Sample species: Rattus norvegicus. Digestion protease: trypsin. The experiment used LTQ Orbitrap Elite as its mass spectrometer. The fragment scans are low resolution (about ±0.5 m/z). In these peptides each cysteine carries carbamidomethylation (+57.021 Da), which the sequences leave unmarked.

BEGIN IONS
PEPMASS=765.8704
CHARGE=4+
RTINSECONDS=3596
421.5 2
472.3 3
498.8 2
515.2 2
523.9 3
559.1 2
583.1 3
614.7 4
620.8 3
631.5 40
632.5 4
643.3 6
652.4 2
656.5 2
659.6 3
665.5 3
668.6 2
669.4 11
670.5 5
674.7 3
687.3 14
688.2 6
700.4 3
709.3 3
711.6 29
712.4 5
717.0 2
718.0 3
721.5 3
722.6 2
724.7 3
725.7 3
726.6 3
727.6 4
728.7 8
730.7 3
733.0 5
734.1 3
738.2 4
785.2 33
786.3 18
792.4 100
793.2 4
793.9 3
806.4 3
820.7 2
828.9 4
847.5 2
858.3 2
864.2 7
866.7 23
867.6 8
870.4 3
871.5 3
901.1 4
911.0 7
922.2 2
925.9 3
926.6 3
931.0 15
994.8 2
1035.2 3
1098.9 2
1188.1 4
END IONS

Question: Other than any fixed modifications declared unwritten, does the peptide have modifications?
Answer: No, none to report.

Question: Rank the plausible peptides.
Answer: ATLWSQPSDSQQYFCPPAPLSPSSRPR
Confidence in the match: near certain
Competing matches: n/a

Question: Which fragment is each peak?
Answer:
* 515.2 = y4+
* 631.5 = y12++
* 711.6 = y13++
* 785.2 = y14++
* 866.7 = y15++
* 792.4 = y21+++
* 472.3 = b4+
* 687.3 = b6+
* 669.4 = b6-H2O+
* 670.5 = b6-H2O+ 13C
* 688.2 = b6+ 13C